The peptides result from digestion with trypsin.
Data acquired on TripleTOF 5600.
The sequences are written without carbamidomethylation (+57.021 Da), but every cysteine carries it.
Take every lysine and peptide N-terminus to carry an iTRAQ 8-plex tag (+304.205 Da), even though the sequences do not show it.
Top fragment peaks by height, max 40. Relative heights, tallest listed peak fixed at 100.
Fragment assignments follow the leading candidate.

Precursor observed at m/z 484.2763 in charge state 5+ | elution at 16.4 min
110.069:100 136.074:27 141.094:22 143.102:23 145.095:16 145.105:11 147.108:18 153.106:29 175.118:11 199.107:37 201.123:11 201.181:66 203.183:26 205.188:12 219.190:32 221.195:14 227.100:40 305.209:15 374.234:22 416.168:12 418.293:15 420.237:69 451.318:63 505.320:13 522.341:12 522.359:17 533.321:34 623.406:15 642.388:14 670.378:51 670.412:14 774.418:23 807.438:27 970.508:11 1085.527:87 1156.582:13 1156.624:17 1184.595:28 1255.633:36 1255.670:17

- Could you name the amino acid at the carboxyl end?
  The residue is lysine (K).

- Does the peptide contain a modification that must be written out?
  No reportable modification.

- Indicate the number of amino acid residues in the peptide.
  It has 16 residues.

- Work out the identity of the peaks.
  {"y1": 451.318, "y2": 522.359, "y3": 623.406, "b1": 420.237, "b2": 533.321, "b3": 670.378, "b4": 807.438, "b5": 970.508, "b6": 1085.527, "b7": 1184.595, "b8": 1255.633, "a2": 505.320, "a3": 642.388, "internal TP": 199.107, "internal VT": 201.123, "internal PE": 227.100, "immonium H": 110.069, "immonium Y": 136.074, "tag ion": 305.209}

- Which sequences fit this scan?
  DLHHYDVAITPEVTAK
How sure: confident
Also possible: none in contention

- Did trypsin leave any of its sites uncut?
  No.